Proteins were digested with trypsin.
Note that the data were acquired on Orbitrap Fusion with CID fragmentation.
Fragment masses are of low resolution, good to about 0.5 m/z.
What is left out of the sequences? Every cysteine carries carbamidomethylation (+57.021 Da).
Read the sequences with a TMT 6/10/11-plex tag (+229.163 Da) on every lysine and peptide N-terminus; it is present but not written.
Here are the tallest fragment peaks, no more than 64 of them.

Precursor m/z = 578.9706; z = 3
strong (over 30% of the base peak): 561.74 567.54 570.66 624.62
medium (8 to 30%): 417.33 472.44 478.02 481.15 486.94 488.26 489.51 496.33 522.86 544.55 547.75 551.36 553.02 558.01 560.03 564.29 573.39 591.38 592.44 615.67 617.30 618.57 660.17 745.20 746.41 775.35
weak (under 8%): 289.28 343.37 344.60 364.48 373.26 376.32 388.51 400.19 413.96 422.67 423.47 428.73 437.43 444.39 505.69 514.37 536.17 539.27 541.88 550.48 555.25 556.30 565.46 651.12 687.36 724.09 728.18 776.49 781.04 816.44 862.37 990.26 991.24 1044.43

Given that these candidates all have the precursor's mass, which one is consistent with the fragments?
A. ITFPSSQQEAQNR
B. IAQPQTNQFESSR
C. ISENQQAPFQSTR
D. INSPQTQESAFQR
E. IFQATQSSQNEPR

A fits best.

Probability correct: 99%
Matched peaks:
ion	m/z
b9++	624.62
b8++	560.03
b3	591.38
y5	617.30
y4	488.26
b10++	660.17
b5	775.35
b7-H2O++	486.94
y8++	481.15
b3 iso1	592.44
y3	417.33
y2	289.28
b12++	781.04
b5 iso1	776.49
y3-NH3	400.19
b2	444.39
y7++	437.43
y6++	373.26
b1	343.37